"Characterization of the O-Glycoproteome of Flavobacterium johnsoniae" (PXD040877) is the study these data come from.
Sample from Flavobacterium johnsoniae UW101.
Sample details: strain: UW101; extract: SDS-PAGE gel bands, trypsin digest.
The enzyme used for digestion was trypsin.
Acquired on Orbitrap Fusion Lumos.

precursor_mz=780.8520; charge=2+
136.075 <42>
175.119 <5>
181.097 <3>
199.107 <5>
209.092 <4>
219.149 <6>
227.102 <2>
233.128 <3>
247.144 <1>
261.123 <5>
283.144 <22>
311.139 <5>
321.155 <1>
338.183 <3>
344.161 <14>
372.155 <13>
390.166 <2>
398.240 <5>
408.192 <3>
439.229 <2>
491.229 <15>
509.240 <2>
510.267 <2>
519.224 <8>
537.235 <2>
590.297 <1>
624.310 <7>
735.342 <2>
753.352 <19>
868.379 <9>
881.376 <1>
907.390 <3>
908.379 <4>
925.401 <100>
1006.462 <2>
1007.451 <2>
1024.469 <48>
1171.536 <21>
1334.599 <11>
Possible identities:
  EPYFVGDENATYR - 0.99
Modified residues: none | Molecular formula: C70H97N17O24 | Precursor error: +0.1 ppm | Matched intensity: 90% | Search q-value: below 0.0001 | Taxon: Flavobacterium johnsoniae | Neutral mass: 1559.689 Da | Order taken from the database: E1-P2
Identified fragments: 136.08 = Y immonium, 175.12 = y(1), 199.11 = a(2), 209.09 = b(2)-H2O, 219.15 = int FV-CO, 227.10 = b(2), 233.13 = int PY-CO, 247.14 = int FV, 261.12 = int PY, 283.14 = int YF-CO, 311.14 = int YF, 321.16 = y(2)-NH3, 338.18 = y(2), 372.16 = b(3)-H2O, 390.17 = b(3), 408.19 = int PYF, 439.23 = y(3), 509.24 = a(4), 510.27 = y(4), 519.22 = b(4)-H2O, 537.24 = b(4), 624.31 = y(5), 735.34 = y(6)-H2O, 753.35 = y(6), 868.38 = y(7), 907.39 = y(8)-H2O, 908.38 = y(8)-NH3, 925.40 = y(8), 1006.46 = y(9)-H2O, 1007.45 = y(9)-NH3, 1024.47 = y(9), 1171.54 = y(10), 1334.60 = y(11)